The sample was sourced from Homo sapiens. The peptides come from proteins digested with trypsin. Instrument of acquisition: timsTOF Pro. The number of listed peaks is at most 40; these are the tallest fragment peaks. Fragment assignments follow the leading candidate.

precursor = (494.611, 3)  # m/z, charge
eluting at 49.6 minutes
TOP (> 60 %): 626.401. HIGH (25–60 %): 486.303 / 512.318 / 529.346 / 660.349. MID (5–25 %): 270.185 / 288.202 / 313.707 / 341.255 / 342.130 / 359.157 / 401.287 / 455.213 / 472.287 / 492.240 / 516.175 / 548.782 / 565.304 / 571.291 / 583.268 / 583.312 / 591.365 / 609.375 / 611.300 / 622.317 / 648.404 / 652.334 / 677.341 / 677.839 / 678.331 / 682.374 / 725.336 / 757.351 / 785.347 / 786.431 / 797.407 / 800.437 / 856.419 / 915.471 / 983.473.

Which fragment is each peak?
288.202 is y2, 401.287 is y3, 529.346 is y4, 626.401 is y5, 313.707 is y5++, 800.437 is y6, 915.471 is y7, 571.291 is y9++, 341.255 is b3, 682.374 is b6, 856.419 is b7, 512.318 is y4-NH3, 609.375 is y5-NH3, 342.130 is int. PED, 455.213 is int. LPED, 516.175 is int. PEDC[Propionamide]

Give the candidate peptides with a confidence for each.
VKLPEDC[Propionamide]PQLLR (secure, 99%)
Probably co-isolated: LQFIADHC[Propionamide]PTLR, charge 3, m/z 495.59; its peaks: 486.303 is y4, 660.349 is y5, 797.407 is y6, 983.473 is y8